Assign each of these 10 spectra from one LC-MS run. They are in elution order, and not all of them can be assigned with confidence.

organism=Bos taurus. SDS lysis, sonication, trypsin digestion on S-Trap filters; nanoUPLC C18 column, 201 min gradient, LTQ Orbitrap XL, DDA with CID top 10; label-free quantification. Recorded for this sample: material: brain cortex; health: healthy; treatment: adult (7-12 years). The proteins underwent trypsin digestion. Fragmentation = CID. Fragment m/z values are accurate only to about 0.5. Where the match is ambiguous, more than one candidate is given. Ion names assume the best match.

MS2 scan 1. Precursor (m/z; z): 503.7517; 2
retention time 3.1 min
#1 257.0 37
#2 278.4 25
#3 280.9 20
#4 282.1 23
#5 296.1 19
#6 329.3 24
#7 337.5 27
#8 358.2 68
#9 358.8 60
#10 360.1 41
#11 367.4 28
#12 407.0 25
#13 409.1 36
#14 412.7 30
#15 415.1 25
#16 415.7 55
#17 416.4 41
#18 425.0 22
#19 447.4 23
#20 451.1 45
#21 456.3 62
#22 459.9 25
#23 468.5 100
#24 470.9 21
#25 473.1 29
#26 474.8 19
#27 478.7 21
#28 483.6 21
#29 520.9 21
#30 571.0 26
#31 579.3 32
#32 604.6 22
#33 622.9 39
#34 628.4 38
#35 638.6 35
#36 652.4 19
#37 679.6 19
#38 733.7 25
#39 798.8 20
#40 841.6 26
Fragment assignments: 367.4: y6^2, 425.0: y7^2 +D, 468.5: y8^2 +S, 652.4: b6
Candidates, best first:
#1 ASDYKSAHK	speculative

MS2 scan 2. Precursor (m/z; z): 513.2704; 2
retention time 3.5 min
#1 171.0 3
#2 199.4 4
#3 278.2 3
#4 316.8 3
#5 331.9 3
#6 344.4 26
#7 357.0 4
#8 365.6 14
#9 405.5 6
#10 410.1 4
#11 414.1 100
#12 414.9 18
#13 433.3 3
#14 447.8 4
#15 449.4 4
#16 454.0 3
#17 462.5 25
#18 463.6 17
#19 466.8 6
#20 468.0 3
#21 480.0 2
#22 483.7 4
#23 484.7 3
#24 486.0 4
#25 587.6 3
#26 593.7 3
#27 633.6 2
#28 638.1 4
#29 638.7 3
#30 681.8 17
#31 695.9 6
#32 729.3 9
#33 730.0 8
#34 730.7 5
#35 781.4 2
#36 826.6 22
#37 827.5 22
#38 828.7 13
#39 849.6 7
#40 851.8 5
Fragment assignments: no assignments
Candidates, best first: no reliable match

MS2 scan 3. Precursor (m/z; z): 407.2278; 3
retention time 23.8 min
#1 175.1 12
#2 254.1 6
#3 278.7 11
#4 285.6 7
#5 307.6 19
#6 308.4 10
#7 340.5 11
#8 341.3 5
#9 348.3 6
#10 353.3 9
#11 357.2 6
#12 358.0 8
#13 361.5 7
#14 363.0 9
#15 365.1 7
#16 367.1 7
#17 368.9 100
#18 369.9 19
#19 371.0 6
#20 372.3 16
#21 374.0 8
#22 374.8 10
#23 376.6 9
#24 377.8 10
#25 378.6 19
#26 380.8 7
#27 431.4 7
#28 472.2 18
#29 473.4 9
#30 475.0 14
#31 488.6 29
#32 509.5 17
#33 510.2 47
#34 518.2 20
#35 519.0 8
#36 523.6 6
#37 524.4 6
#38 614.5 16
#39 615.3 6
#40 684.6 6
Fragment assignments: 175.1: y1 +R, 285.6: y5^2, 431.4: y8^2 +PPP, 475.0: y9^2 +S, 254.1: b2-H2O, 341.3: b3-H2O
Candidates, best first:
#1 RDSPPPPARAR	fair

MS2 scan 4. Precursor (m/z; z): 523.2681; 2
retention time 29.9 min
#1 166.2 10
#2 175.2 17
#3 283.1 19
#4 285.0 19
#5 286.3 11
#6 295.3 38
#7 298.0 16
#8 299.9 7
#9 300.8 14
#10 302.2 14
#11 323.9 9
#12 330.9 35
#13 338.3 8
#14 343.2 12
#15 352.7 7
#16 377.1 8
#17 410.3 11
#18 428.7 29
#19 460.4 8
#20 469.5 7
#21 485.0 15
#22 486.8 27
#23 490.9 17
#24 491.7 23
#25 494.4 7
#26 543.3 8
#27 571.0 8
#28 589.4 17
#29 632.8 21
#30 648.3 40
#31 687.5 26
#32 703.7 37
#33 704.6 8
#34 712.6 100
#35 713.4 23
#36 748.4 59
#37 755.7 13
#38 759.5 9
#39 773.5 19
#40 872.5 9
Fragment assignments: no assignments
Candidates, best first: unidentified

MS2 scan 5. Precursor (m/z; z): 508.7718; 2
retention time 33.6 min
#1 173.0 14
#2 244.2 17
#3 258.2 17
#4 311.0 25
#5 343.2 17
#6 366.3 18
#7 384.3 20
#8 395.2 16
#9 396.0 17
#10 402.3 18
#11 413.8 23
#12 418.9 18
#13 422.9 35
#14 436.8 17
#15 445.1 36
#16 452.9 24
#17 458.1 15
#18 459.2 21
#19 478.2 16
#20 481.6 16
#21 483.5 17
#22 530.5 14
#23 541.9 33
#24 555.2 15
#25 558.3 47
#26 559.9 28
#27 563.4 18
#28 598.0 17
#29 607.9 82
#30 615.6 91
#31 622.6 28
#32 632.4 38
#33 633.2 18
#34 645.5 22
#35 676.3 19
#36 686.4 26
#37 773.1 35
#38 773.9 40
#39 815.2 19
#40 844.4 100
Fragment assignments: 615.6: y6, 686.4: y7 +A, 773.1: y8 +S, 844.4: y9 +A, 422.9: y9^2, 173.0: b2 +TA, 244.2: b3 +A, 402.3: b5 +SA, 384.3: b5-H2O
Candidates, best first:
#1 TAASAPANVSK	fair

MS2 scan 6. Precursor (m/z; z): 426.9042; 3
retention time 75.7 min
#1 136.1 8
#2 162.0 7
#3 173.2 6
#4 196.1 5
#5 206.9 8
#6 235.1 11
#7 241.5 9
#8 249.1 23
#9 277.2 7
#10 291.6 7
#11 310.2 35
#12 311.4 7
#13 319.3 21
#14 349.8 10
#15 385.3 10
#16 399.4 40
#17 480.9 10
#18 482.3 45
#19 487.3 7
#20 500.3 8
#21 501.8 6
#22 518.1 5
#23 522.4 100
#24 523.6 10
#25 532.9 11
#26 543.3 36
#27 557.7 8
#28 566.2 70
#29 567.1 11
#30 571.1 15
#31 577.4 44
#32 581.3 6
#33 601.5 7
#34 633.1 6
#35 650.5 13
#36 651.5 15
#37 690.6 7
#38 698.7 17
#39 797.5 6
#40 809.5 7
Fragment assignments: 319.3: y3 +GSR, 482.3: y4 +Y, 581.3: y5 +V, 291.6: y5^2, 698.7: b6, 349.8: b6^2, 797.5: b7 +V, 399.4: b7^2, 480.9: b8^2 +Y, 136.1: Y immonium
Candidates, best first:
#1 ARPIPYVYGSR	tentative

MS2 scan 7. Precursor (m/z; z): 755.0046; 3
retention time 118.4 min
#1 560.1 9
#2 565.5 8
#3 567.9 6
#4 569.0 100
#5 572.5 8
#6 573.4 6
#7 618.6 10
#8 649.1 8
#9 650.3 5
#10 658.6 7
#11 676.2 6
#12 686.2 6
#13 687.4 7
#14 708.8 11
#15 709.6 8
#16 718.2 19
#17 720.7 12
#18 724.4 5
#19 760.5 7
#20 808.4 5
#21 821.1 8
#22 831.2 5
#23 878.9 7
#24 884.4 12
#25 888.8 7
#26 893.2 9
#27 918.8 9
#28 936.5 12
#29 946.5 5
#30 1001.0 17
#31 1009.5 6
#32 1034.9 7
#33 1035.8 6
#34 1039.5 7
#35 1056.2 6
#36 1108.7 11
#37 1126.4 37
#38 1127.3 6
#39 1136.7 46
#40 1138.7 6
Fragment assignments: no assignments
Candidates, best first: no peptide assigned

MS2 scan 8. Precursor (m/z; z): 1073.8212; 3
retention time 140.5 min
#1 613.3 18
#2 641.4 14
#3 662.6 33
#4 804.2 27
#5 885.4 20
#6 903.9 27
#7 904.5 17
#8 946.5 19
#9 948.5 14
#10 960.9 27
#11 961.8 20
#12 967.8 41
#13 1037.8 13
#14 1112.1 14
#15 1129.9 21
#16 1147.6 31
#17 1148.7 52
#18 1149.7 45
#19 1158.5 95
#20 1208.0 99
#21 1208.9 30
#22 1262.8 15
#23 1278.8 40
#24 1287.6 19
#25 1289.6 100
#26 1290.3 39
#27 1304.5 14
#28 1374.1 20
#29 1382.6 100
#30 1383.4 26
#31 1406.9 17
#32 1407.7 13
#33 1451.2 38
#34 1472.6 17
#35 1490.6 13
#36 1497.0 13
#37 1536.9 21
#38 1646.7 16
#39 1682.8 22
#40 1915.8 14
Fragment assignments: no assignments
Candidates, best first: no reliable match

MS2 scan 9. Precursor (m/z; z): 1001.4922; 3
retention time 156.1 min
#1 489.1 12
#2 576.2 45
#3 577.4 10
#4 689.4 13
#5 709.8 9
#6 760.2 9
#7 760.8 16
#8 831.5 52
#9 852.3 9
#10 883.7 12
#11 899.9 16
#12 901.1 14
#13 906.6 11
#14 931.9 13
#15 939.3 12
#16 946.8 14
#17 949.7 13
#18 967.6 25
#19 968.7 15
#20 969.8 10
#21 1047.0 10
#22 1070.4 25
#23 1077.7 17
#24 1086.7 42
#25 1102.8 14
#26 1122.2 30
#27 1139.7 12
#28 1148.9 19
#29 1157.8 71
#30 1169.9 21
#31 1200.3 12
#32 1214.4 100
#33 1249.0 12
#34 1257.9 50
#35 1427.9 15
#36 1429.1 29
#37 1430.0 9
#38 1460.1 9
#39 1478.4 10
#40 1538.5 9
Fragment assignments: 489.1: y4, 576.2: y5 +S, 689.4: y6 +I, 760.2: y7 +A, 831.5: y8 +A, 852.3: y16^2, 1086.7: b21^2, 1157.8: b23^2 +AA, 1214.4: b24^2 +I, 1257.9: b25^2 +S, 1429.1: b28^2 +NDL, 1077.7: b21-H2O^2
Candidates, best first:
#1 SYSSSSGSLM(ox)PSLESLDLSQVAAISNDLK	good
Theoretical neutral mass: 3001.4438 Da

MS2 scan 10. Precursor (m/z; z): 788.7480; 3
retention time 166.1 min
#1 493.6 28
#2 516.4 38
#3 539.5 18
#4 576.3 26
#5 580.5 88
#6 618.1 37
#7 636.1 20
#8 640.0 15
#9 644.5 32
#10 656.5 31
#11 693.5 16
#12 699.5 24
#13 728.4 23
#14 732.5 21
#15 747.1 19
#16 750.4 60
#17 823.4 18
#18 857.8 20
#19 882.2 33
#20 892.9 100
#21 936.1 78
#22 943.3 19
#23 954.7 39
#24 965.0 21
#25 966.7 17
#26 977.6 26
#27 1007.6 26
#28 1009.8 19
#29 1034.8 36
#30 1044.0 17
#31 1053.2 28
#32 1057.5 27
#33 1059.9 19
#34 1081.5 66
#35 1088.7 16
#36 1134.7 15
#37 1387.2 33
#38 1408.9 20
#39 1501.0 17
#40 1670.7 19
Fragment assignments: no assignments
Candidates, best first: unidentified